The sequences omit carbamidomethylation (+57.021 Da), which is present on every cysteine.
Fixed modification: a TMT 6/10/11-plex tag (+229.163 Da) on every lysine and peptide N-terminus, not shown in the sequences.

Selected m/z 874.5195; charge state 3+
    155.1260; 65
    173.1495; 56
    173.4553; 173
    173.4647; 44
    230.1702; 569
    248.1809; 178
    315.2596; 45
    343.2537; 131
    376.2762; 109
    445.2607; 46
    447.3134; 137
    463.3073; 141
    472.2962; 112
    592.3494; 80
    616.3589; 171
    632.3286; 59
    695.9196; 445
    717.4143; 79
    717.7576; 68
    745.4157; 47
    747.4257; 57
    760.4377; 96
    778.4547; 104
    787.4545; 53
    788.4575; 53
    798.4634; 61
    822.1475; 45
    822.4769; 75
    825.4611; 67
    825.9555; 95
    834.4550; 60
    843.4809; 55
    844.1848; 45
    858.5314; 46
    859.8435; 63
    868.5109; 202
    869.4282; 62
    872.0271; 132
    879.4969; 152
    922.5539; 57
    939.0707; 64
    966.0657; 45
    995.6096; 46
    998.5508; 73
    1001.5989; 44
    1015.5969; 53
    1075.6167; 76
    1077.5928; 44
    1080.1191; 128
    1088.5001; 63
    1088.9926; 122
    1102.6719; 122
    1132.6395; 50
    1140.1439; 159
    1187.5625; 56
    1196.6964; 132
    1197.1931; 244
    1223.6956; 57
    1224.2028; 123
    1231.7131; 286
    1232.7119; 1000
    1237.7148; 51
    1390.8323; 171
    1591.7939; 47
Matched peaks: 376.2762 (y1 +K), 463.3073 (y2 +S), 592.3494 (y3 +E), 778.4547 (y5 +SV), 879.4969 (y6 +T), 1390.8323 (y9 +PGK), 695.9196 (y9^2), 760.4377 (y10^2 +E), 939.0707 (y11^2 +K), 995.6096 (y12^2 +L), 1075.6167 (y13^2 +C), 1140.1439 (y14^2 +E), 343.2537 (b1 +L), 472.2962 (b2 +E), 632.3286 (b3 +C), 745.4157 (b4 +L), 1102.6719 (b5 +K), 1231.7131 (b6 +E), 616.3589 (b6^2), 872.0271 (b9^2 +PGK), 922.5539 (b10^2 +T), 966.0657 (b11^2 +S), 1015.5969 (b12^2 +V), 1080.1191 (b13^2 +E), 315.2596 (a1), 717.4143 (a4), 868.5109 (parent-H2O^3), 230.1702 (whole tag)
Best candidate: LECLKEPGKTSVESK, probability 99%
Modifications: only the fixed ones
Formula: C104[13C]16H205N23[15N]4O34S
Calculated monoisotopic mass: 2620.5281 Da
Matched intensity: 51%
Bonds covered: 12 of 14
Protein's organism: Homo sapiens
Residues whose order the peaks leave open: P7-K9

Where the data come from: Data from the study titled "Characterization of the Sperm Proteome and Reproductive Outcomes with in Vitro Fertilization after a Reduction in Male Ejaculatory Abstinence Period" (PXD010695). Organism: Homo sapiens. Recorded for this sample: material: sperm from semen; clinical group: normal. Proteolytic enzyme: trypsin. Recorded with HCD fragmentation (instrument: Orbitrap Fusion).